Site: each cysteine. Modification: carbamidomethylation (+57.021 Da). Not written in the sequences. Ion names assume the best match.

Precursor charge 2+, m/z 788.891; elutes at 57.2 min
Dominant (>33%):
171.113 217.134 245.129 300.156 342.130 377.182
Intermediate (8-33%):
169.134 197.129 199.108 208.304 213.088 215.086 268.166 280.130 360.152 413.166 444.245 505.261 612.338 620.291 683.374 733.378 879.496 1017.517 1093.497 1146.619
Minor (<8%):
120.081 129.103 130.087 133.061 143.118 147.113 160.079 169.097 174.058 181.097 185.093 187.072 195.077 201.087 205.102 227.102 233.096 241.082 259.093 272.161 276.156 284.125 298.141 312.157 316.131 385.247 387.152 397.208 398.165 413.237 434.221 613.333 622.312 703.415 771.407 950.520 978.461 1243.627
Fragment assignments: 147.113 y1; 276.156 y2; 434.221 y4; 505.261 y5; 620.291 y6; 733.378 y7; 1017.517 y10; 1243.627 y12; 622.312 y12²⁺; 233.096 b2; 129.103 y1-H2O; 130.087 y1-NH3; 215.086 b2-H2O; 316.131 b3-H2O; 205.102 a2
Likeliest peptide: MTTPEGNILDAGTEK 90%
Mods: none
Intensity explained: 12%
Protein match: Histone deacetylase domain-containing protein (HDAC6, A0ABI7WAT4)
Location: 902-916
Precursor neutral mass: 1575.767 Da

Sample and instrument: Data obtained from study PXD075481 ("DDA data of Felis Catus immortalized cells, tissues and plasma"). The sample material stems from Felis catus. Sample conditions: material: brain tissue; health: healthy. Proteins were proteolysed with trypsin. Mass spectrometer Q Exactive HF, fragmentation HCD.